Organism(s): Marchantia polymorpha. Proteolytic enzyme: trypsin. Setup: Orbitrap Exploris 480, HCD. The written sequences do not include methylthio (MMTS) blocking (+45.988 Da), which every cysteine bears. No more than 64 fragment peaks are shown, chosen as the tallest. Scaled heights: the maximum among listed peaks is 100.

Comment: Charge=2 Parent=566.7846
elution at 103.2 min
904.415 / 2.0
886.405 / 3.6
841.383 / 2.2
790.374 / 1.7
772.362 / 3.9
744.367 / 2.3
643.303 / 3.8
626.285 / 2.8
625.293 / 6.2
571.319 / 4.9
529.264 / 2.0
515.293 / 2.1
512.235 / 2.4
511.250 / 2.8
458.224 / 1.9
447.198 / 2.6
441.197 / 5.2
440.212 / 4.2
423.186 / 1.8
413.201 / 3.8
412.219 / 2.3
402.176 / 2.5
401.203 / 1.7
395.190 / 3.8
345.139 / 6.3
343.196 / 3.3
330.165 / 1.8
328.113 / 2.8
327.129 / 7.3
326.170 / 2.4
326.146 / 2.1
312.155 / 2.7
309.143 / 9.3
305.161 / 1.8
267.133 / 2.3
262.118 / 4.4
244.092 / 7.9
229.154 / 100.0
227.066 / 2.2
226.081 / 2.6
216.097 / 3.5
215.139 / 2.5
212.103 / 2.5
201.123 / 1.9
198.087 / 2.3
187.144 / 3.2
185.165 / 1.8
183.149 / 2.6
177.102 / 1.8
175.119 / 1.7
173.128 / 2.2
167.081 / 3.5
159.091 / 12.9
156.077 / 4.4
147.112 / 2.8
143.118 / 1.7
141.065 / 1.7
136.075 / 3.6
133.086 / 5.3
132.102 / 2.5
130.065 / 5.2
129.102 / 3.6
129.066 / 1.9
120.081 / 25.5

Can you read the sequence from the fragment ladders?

For the precursor at m/z 566.7846 in charge state 2+, the neutral mass is 1131.555 Da.

The y series is read from the C-terminus and starts from water plus a proton (19.018):
y1 132.102: +113.084 = L/I
y2 229.154: +97.052 = P
y3 343.196: +114.042 = N
Difference between MH+ and the last y ion: 789.37 = a stretch that the mass alone does not identify

Beginning at a proton (1.007), read the b ions from the N-terminus:
b2 244.092: +243.085 = maybe D + Q, or E + N, or G + W; order not shown
b3 345.139: +101.047 = T
b4 458.224: +113.085 = L/I
b5 529.264: +71.040 = A
b? 643.303: +114.039 = tentatively N, or G + G
b? 790.374: +147.071 = F
b? 904.415: +114.041 = N
Between the last b ion and the whole peptide (MH+ - H2O): 210.14 = maybe L/I + P; order not shown

These steps get as far as {243.085}TLA{114.039}FNPL, leaving the gaps open. Mass does not tell L from I, so L stands for either.

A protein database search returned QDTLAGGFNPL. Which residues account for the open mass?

QD accounts for the 243.085 gap (calc. 243.086).
GG accounts for the 114.039 gap (calc. 114.043).
The peptide's calculated mass is 1131.556 Da.

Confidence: 99%
Marked peaks: y1 +L = 132.102 | y2 +P = 229.154 | y3 +N = 343.196 | b2 +QD = 244.092 | b3 +T = 345.139 | b4 +L = 458.224 | b5 +A = 529.264 | b7 +GG = 643.303 | b8 +F = 790.374 | b9 +N = 904.415 | y3-NH3 = 326.170 | b2-H2O = 226.081 | b2-NH3 = 227.066 | b3-H2O = 327.129 | b3-NH3 = 328.113 | b4-H2O = 440.212 | b4-NH3 = 441.197 | b5-H2O = 511.250 | b5-NH3 = 512.235 | b7-H2O = 625.293 | b8-H2O = 772.362 | b9-H2O = 886.405 | a2 = 216.097 | internal-AG = 129.066 | internal-TL-CO = 187.144 | internal-NP = 212.103 | internal-TL = 215.139 | internal-FN = 262.118 | internal-DTL-H2O = 312.155 | internal-DTL = 330.165 | internal-DTLA = 401.203 | immonium F = 120.081